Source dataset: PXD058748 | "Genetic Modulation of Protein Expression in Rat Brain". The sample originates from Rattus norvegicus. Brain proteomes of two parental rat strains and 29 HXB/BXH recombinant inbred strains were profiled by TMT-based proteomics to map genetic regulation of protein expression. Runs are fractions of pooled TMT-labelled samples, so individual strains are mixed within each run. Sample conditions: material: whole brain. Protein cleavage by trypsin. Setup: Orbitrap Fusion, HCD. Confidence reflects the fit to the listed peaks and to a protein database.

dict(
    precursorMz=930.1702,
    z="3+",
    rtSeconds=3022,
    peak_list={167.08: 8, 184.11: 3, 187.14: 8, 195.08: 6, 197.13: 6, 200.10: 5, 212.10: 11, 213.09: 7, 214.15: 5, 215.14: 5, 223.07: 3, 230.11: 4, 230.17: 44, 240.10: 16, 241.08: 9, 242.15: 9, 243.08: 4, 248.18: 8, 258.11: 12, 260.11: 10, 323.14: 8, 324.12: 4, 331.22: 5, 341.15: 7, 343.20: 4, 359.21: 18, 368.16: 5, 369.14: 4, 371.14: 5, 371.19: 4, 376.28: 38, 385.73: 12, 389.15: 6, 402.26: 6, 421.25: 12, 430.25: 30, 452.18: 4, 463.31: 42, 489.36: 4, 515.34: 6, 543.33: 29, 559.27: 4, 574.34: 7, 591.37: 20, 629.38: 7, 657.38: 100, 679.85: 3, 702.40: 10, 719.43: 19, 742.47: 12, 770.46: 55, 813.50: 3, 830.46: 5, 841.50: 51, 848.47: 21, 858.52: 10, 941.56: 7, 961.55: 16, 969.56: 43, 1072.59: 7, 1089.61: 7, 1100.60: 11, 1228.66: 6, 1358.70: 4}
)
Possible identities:
  (tmt)-EALNLAQMQEQTLQLEQQSK(tmt), 99%
Modifications: a TMT 6/10/11-plex tag on the N-terminus and a TMT 6/10/11-plex tag on K20 | Elemental formula: C113[13C]8H204N30[15N]2O40S | Theoretical neutral mass: 2787.4842 Da | Precursor mass error: +1.6 ppm | Share of listed intensity explained: 85% | Protein match: ATPase family AAA domain-containing protein 3A (Atad3a, Q3KRE0) | Protein positions: 72-91 | Species: Rattus norvegicus
Explained peaks: b(4) = 657.38, b(5) = 770.46, b(6) = 841.50, whole tag = 230.17, b(7) = 969.56, y(2) = 463.31, y(1) = 376.28, b(2) = 430.25, b(3) = 543.33, y(5) = 848.47, y(3) = 591.37, y(4) = 719.43, b(1) = 359.21, y(6) = 961.55, int QE-H2O = 240.10, int QE = 258.11, a(5) = 742.47, int QT-H2O = 212.10, b(8) = 1100.60, y(4)-NH3 = 702.40, int QM = 260.11, int LQ = 242.15, int TL-CO = 187.14, y(7) = 1089.61, y(7)-NH3 = 1072.59, a(7) = 941.56, y(3)-NH3 = 574.34, a(4) = 629.38, int TL-H2O = 197.13, a(3) = 515.34, a(2) = 402.26, b(9) = 1228.66, int MQE = 389.15, y(5)-H2O = 830.46, a(1) = 331.22, int AQ = 200.10, int TL = 215.14, int LQ-CO = 214.15, int MQE-H2O = 371.14, int QT = 230.11, int QLE = 371.19, int QTL = 343.20, a(6) = 813.50